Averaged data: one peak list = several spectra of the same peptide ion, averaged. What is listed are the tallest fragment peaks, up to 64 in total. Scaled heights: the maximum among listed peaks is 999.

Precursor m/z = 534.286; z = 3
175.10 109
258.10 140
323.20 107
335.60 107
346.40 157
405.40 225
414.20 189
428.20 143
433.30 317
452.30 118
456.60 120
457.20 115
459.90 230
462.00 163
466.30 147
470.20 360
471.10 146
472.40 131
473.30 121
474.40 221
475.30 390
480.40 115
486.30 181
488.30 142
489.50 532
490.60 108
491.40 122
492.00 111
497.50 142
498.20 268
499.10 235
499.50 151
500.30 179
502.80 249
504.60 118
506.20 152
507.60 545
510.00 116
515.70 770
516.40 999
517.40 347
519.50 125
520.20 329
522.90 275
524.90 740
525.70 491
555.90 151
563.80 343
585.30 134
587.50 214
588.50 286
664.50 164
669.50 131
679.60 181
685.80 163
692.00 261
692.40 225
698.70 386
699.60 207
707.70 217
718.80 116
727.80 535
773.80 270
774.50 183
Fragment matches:
y5+	489.50
y6+ +V	588.50
y8+ +SV	774.50
y11++ +IAA	515.70
b10++	507.60
b14++	692.40
b15++ +A	727.80
y5+ iso1	490.60
Suggested sequence: Q(-17.03)ETETIAASVVVATAK
Estimated confidence: more likely than not
Other candidates: none

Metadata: Source species: Rattus norvegicus. Precursor fragmentation: CID. Expect fragment mass errors of up to 0.5 m/z.